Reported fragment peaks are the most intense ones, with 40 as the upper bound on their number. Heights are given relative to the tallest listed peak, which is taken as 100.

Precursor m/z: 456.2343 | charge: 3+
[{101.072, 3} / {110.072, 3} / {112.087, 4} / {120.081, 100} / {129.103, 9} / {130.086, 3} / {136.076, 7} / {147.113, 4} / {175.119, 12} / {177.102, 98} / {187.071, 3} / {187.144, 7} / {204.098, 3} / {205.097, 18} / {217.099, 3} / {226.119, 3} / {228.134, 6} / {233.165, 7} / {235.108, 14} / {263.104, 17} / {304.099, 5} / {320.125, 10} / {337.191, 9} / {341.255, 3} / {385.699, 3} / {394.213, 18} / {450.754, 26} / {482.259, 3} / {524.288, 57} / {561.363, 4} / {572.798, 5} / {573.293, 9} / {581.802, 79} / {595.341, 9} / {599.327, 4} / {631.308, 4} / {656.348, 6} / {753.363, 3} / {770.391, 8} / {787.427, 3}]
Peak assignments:
* 175.119 = y(1) +R
* 337.191 = y(6)^2
* 394.213 = y(7)^2 +N
* 450.754 = y(8)^2 +L
* 524.288 = y(9)^2 +F
* 581.802 = y(10)^2 +D
* 205.097 = b(2) +GF
* 320.125 = b(3) +D
* 599.327 = y(5)-NH3
* 656.348 = y(6)-NH3
* 770.391 = y(7)-NH3
* 385.699 = y(7)-NH3^2
* 572.798 = y(10)-H2O^2
* 573.293 = y(10)-NH3^2
* 177.102 = a(2)
* 228.134 = LN internal
* 235.108 = FD-CO internal
* 263.104 = FD internal
* 112.087 = Imm-R-NH3
* 120.081 = Imm-F
Putative peptide: GFDFLNGPSTRR (near certain, 99%)
Modifications: none
Error: +1.6 ppm
Bonds covered: 6 of 11
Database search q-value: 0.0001
Order not fixed by the main ion series: G1-F2, G7-R11

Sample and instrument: Species: Maribacter sp. MAR_2009_72. Conditions of this sample: strain: MAR_2009_72 (DSM 29384); material: cells; medium: HaHa_100V with 0.3 g/L casamino acids; treatment: galactose; dose: 2 g/L; time: harvest at OD600 0.25. The proteins had been digested by trypsin. Data were collected with HCD fragmentation on Q Exactive HF.